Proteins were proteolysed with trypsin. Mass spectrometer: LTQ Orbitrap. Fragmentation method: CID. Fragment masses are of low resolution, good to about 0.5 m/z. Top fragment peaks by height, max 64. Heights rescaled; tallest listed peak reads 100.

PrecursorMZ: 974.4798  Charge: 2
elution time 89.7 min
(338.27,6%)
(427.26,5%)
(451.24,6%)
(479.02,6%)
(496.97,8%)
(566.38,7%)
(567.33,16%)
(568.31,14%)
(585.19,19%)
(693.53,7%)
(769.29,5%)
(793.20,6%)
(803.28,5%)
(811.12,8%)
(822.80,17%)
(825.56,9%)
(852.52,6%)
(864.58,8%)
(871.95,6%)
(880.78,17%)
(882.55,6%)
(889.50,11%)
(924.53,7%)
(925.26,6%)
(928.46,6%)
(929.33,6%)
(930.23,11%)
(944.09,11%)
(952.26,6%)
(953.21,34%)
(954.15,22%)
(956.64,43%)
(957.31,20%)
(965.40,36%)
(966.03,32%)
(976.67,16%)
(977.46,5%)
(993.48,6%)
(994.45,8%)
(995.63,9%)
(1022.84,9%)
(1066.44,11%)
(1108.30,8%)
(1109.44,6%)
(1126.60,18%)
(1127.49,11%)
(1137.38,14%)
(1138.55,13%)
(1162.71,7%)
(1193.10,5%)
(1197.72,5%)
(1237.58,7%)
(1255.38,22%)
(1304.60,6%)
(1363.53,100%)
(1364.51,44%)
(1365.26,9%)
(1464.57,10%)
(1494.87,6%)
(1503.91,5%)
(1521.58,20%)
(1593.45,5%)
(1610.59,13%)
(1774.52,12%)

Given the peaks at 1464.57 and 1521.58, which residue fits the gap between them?
For a gap of 57.01, the match is glycine (G), with residue mass 57.02.

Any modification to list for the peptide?
No, nothing to report.

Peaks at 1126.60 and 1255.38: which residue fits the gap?
gap=128.78; residue=glutamate (E); residue mass=129.04

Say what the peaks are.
[(338.27, "y2"), (451.24, "y3"), (953.21, "y8"), (1066.44, "y9"), (1137.38, "y10"), (1363.53, "y12"), (1464.57, "y13"), (1521.58, "y14"), (825.56, "y15^2+"), (889.50, "y16^2+"), (427.26, "b4"), (585.19, "b6"), (811.12, "b8"), (995.63, "b10"), (1126.60, "b11"), (1255.38, "b12"), (1610.59, "b16"), (567.33, "b6-H2O"), (793.20, "b8-H2O"), (1108.30, "b11-H2O"), (1237.58, "b12-H2O"), (1593.45, "b16-NH3"), (965.40, "p-H2O^2+"), (954.15, "y8 isotope"), (1127.49, "b11 isotope"), (1364.51, "y12 isotope")]

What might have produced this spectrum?
  VAQQGTPEALMEQGGLYR (99%)

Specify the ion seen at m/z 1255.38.
m/z 1255.38 is assigned as b12, that is, the first 12 residues (VAQQGTPEALME), charge 1+.

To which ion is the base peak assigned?
Peak at m/z 1363.53, assigned y12: the last 12 residues (PEALMEQGGLYR), charge 1+.

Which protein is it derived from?
ABC transporter ATP-binding protein (CPZ25_017520, A0A4P9CE98), residues 549 to 566.